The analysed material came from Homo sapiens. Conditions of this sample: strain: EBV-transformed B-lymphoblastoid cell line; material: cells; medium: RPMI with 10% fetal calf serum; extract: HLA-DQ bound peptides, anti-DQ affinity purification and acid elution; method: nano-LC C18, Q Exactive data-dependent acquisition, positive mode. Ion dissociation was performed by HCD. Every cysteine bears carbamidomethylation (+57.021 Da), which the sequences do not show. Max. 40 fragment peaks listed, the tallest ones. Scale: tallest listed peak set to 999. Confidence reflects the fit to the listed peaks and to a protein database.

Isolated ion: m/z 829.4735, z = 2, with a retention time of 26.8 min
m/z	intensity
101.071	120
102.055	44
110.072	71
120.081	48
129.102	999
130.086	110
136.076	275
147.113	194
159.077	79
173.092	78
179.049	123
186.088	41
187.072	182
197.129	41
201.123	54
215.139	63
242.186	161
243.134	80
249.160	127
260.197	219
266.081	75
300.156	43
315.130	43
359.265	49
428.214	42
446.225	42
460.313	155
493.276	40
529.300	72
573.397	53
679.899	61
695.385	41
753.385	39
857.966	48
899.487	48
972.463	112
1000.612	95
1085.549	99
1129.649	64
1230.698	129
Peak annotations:
147.113	y1 +K
260.197	y2 +I
359.265	y3 +V
460.313	y4 +T
573.397	y5 +I
1000.612	y9
1129.649	y10 +E
1230.698	y11 +T
679.899	y12^2 +K
187.072	b2 +GE
300.156	b3 +I
529.300	b5 +KT
972.463	b9
1085.549	b10 +L
129.102	y1-18
130.086	y1-17
242.186	y2-18
159.077	a2
315.130	EGQ internal
428.214	GQEL internal
101.071	Imm-Q
102.055	Imm-E
Ranking:
1. GEIKTEGQELITVIK 0.99
PTMs: none
Monoisotopic mass: 1656.9298 Da
Precursor mass error: +1.6 ppm
Intensity explained: 70%
Observed mass: 1656.932 Da